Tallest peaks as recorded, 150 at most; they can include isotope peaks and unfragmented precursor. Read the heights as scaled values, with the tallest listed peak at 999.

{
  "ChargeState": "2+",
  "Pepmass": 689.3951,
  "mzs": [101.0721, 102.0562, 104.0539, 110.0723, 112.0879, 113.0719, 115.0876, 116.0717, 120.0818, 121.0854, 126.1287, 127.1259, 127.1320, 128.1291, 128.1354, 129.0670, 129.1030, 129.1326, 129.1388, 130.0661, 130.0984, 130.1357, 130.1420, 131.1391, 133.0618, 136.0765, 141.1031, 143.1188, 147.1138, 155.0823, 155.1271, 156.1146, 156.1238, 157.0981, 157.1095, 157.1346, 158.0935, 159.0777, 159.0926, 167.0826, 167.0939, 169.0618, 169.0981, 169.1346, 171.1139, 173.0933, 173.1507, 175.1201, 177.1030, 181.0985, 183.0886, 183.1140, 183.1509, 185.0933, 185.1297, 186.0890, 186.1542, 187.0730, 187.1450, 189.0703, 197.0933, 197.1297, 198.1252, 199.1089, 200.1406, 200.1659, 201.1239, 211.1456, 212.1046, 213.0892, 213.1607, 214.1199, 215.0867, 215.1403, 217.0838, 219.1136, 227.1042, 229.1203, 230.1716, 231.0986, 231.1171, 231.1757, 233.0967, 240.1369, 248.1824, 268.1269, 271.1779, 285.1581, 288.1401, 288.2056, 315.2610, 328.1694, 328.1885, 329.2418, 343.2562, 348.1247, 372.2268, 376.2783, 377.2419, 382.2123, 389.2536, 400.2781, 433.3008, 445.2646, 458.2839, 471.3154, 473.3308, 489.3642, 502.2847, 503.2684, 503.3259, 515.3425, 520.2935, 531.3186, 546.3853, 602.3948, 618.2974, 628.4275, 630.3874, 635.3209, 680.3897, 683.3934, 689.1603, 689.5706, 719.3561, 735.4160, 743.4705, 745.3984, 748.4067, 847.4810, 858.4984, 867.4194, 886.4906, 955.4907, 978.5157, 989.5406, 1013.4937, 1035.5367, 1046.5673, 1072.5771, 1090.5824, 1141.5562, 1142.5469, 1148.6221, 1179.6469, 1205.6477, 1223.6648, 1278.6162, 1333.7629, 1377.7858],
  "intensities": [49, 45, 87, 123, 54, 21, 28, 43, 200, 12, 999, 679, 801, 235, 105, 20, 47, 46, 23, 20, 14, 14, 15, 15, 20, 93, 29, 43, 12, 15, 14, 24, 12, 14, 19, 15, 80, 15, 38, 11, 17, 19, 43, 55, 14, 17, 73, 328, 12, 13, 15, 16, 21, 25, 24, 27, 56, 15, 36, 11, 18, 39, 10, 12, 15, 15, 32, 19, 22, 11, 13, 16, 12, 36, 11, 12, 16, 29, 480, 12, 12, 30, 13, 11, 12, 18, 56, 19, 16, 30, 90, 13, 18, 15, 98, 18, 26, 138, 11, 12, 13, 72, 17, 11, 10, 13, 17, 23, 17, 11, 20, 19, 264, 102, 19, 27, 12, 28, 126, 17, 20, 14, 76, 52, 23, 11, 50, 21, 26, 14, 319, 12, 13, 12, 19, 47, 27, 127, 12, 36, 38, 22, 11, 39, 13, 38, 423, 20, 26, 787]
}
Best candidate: (tmt)-LGMVLDMTLR (0.99)
Molecular formula: C57[13C]4H109N14[15N]O16S2
Monoisotopic mass: 1376.7723 Da
Mass error: +2.5 ppm
Share of listed intensity explained: 68%
Cleavages seen: 9 of 9
Protein match: DNA-directed RNA polymerase subunit beta' (rpoC, Q0K607)
Organism: Cupriavidus necator
Measured neutral mass: 1376.776 Da
Assigned peaks:
- 126.1287: reporter
- 127.1320: reporter
- 1377.7858: prec
- 127.1259: reporter
- 230.1716: tag ion
- 175.1201: y1
- 858.4984: b6
- 520.2935: y4
- 128.1291: reporter
- 1035.5367: y9
- 630.3874: b4
- 128.1354: reporter
- 531.3186: b3
- 343.2562: b1
- 315.2610: a1
- 104.0539: immonium M
- 158.0935: y1-NH3
- 400.2781: b2
- 271.1779: y2-NH3
- 112.0879: immonium R-NH3
- 743.4705: b5
- 989.5406: b7
- 129.1326: reporter
- 1090.5824: b8
- 1072.5771: b8-H2O
- 288.2056: y2
- 231.1757: tag ion isotope
- 602.3948: a4
- 372.2268: y3-NH3
- 748.4067: y6
- 129.1388: reporter
- 503.3259: a3
- 680.3897: prec-H2O 2+
- 157.1095: y1-H2O
- 978.5157: y8
- 348.1247: int(DMT)
- 328.1885: int(VLD)
- 502.2847: y4-H2O
- 635.3209: y5
- 288.1401: int(GMV)
- 131.1391: reporter
- 130.1420: reporter
- 847.4810: y7
- 130.1357: reporter
- 389.2536: y3
- 618.2974: y5-NH3
- 503.2684: y4-NH3

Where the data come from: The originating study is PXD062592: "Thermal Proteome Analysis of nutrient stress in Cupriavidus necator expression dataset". The sample comes from Cupriavidus necator H16. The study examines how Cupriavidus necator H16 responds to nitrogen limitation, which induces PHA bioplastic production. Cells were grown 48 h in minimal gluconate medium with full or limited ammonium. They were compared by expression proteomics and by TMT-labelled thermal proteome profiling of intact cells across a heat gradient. Experimental condition: strain: H16; material: cells. Peptides were produced with trypsin as the protease. What were the spectra measured on? Q Exactive. These are deconvoluted peaks, so an ion of higher charge, the precursor included, can appear at its 1+ m/z.